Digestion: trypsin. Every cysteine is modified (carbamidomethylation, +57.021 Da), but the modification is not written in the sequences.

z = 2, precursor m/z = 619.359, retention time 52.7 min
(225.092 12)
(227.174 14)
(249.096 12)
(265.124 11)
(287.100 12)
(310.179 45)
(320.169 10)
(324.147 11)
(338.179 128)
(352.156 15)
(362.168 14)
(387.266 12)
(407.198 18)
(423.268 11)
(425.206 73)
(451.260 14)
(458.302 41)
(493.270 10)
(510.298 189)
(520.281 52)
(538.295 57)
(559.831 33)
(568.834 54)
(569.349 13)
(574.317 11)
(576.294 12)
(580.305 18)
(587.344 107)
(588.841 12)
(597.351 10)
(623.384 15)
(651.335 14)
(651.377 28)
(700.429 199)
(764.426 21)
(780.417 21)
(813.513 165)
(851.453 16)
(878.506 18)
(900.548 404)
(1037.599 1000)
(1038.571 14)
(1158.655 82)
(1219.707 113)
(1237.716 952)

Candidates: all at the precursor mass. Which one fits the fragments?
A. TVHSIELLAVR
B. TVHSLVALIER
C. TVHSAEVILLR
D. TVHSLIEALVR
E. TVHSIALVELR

Answer D: TVHSLIEALVR.

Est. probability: 0.99
Assignments:
1037.599	y9
1237.716	precursor
900.548	y8
700.429	y6
510.298	y9-18^2+
813.513	y7
338.179	b3
587.344	y5
425.206	b4
538.295	b5
568.834	y10^2+
520.281	b5-18
310.179	a3
458.302	y4
559.831	y10-18^2+
651.377	b6
780.417	b7
407.198	b4-18
851.453	b8
623.384	a6
227.174	internal LI
451.260	internal HSLI
387.266	y3
320.169	b3-18